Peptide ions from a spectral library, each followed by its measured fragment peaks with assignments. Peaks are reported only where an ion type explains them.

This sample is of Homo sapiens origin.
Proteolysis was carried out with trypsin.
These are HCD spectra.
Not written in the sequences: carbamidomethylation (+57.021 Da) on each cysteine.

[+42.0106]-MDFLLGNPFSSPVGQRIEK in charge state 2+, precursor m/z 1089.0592
120.081 408 immonium F
129.102 22 y1-H2O
130.086 21 y1-NH3
146.063 16 a1
147.113 34 y1
174.058 50 b1
217.133 23 PF-CO internal
227.175 15 LL internal
235.107 61 FS internal
245.128 16 PF internal
258.144 18 y2-H2O
261.159 19 FL internal
263.102 29 DF internal
276.155 21 y2
285.155 15 LGN internal
289.085 181 b2
332.160 15 PFS internal
376.186 33 DFL internal
389.239 18 y3
398.240 21 LLGN internal
408.158 266 a3
436.153 999 b3
521.241 22 a4
531.226 22 b4-H2O
545.343 38 y4
549.237 729 b4
662.321 194 b5
672.866 97 y12++
719.342 71 b6
729.888 41 y13++
730.416 114 y6
758.398 65 y14++
814.939 60 y15++
833.385 17 b7
871.480 24 y16++
926.540 189 y8
945.016 36 y17++
945.518 49 y17++ isotope
1002.530 15 y18++
1013.572 105 y9
1080.052 19 precursor-H2O++
1080.549 34 precursor-NH3++
1100.604 103 y10
1247.673 39 y11
1326.715 17 y12-H2O
1344.726 444 y12
1441.750 18 y13-NH3
1458.768 68 y13
1498.764 58 y14-NH3
1515.790 238 y14
1611.854 26 y15-NH3
1628.876 92 y15
1741.958 16 y16
Confidence: 0.99

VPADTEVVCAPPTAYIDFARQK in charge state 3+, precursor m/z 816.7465
120.081 137 immonium F
129.102 226 y1-H2O
130.086 73 y1-NH3
133.043 95 immonium C(cam)
136.076 370 immonium Y
147.113 146 y1
169.097 79 PA internal
169.133 89 a2
197.128 89 b2
219.112 47 FA internal
258.145 62 y2-NH3
268.165 62 b3
278.149 90 PPT-H2O internal
284.124 122 PAD internal
296.160 74 PPT internal
367.198 48 APPT internal
383.192 58 b4
385.171 46 PADT internal
514.214 129 PADTE internal
595.271 47 b6-H2O
613.282 266 b6
649.381 149 y5
655.349 99 y11++
684.355 45 a7
694.870 79 y12-H2O++
703.875 999 y12++
712.350 270 b7
739.394 100 y13++
764.404 202 y6
783.723 91 y21+++
811.415 134 b8
819.408 120 y14++
868.943 126 y15++
877.488 155 y7
918.476 65 y16++
971.453 59 b9
1040.553 168 y8
1042.487 221 b10
1111.590 114 y9
1126.551 55 y20++
1212.637 83 y10
1309.690 277 y11
1406.744 294 y12
1477.774 46 y13
Confidence: 0.95

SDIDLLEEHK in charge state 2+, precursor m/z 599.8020
102.055 345 immonium E
110.072 678 immonium H
129.102 999 y1-H2O
130.086 346 y1-NH3
147.113 511 y1
175.071 252 a2
203.066 550 b2
266.160 167 y2-H2O
284.171 480 y2
316.150 187 b3
413.214 191 y3
431.176 385 b4
498.771 171 y8++
542.256 277 y4
655.342 654 y5
768.424 533 y6
865.433 171 y7-H2O
883.453 918 y7
Confidence: 0.99

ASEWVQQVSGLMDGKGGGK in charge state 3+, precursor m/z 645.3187
101.071 412 immonium Q
102.055 665 immonium E
129.102 999 y1-H2O
130.086 428 y1-NH3
131.081 298 y3++
141.066 313 b2-H2O
147.113 853 y1
159.076 400 b2
159.092 851 immonium W
204.134 362 y2
270.106 450 b3-H2O
503.292 426 y6
503.752 381 y11++
618.322 386 y7
672.340 567 y14-H2O++
672.834 931 y14-NH3++
681.343 334 y14++
730.878 418 y15++
731.348 439 y8-H2O
749.360 469 y8
919.465 425 y10
1006.497 988 y11
1105.568 419 y12
Confidence: 0.99

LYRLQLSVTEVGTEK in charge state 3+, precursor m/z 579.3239
101.071 101 immonium Q
102.055 125 immonium E
129.102 396 y1-H2O
130.086 199 y1-NH3
136.076 328 immonium Y
147.113 299 y1
159.113 158 SV-CO internal
173.129 185 LS-CO internal
187.108 78 SV internal
201.123 153 LS internal
203.102 73 TE-CO internal
231.097 151 TE internal
242.150 82 LQ internal
249.160 87 a2
258.145 110 y2-H2O
276.157 75 y2
337.702 171 b5++
377.204 101 y3
428.757 97 b7-H2O++
433.255 75 b3
434.223 355 y4
533.292 490 y5
537.820 72 b9++
644.323 78 y6-H2O
662.335 303 y6
674.398 459 b5
730.410 78 y13++
759.487 139 a6
763.382 999 y7
787.486 148 b6
811.942 120 y14++
856.504 277 b7-H2O
862.449 347 y8
874.513 289 b7
945.584 84 a8
949.484 205 y9
973.591 130 b8
Confidence: 0.99